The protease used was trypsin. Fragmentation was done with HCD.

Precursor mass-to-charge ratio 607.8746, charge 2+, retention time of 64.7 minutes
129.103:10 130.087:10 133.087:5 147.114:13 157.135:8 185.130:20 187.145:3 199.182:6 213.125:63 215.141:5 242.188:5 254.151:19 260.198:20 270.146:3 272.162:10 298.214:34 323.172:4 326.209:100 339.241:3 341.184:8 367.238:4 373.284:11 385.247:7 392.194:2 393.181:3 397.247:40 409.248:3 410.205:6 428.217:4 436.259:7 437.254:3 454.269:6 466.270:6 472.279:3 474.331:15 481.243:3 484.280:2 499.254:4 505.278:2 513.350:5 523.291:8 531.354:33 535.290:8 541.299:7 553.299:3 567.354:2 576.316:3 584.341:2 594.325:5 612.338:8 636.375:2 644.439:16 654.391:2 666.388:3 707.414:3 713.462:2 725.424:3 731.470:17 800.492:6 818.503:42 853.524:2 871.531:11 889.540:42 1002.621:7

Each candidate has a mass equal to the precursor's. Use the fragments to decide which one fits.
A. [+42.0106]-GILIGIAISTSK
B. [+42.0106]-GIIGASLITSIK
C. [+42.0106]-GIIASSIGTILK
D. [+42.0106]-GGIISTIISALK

Option C, [+42.0106]-GIIASSIGTILK.

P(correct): 99%
Ion assignments:
y1-H2O: 129.103
y1-NH3: 130.087
y1: 147.114
a2: 185.130
internal TI-CO: 187.145
b2: 213.125
internal TI: 215.141
y2-H2O: 242.188
internal IAS-H2O: 254.151
y2: 260.198
internal IAS: 272.162
a3: 298.214
b3: 326.209
y3: 373.284
internal IIAS: 385.247
b4: 397.247
b5-H2O: 466.270
y4: 474.331
b5: 484.280
y5: 531.354
b6-H2O: 553.299
y6: 644.439
b7-H2O: 666.388
y7-H2O: 713.462
y7: 731.470
y8-H2O: 800.492
y8: 818.503
y9-H2O: 871.531
y9: 889.540
y10: 1002.621